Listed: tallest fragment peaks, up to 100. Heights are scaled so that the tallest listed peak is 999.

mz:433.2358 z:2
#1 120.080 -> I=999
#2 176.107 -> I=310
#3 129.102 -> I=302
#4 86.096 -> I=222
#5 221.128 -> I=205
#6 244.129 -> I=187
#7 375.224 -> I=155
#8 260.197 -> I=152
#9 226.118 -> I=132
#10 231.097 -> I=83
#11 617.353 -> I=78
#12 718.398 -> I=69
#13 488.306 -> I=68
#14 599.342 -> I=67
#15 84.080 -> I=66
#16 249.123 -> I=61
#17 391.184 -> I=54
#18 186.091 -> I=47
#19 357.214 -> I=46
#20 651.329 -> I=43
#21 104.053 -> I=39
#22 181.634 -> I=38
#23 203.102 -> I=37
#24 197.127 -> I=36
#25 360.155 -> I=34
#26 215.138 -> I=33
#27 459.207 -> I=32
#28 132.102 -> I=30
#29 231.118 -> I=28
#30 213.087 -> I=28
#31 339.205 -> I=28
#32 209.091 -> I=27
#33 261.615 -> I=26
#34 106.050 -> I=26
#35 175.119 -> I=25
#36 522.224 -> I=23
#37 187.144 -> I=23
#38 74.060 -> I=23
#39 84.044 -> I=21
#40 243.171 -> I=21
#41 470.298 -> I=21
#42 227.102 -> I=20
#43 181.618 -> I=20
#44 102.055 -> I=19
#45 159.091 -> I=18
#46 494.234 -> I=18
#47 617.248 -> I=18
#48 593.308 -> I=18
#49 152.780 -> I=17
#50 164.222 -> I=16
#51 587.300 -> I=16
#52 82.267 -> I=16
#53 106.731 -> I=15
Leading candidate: FTEIDKL (99%)
Calculated monoisotopic mass: 864.4593 Da | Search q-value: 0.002 | Observed mass: 864.457 Da | Specificity: one end was not made by the enzyme
Matched peaks:
- y1, 132.102
- y2, 260.197
- y3, 375.224
- y4, 488.306
- y5, 617.353
- y6, 718.398
- b2, 249.123
- y2-NH3, 243.171
- y3-H2O, 357.214
- y4-H2O, 470.298
- y5-H2O, 599.342
- b3-H2O, 360.155
- a2, 221.128
- int. TE-CO, 203.102
- int. TE-H2O, 213.087
- int. TE, 231.097
- int. DK, 244.129
- int. TEID, 459.207
- immonium T, 74.060
- immonium E-H2O, 84.044
- immonium K-NH3, 84.080
- immonium L/I, 86.096
- immonium E, 102.055
- immonium F, 120.080

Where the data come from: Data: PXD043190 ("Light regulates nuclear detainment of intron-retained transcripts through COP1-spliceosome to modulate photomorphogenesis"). The sample was obtained from Arabidopsis thaliana. Experimental condition: genotype: DCS2 overexpression (YFP tag); treatment: immunoprecipitation bait DCS2 (YFP tag). The protease used was trypsin. MS/MS on Orbitrap Fusion, fragmentation by HCD.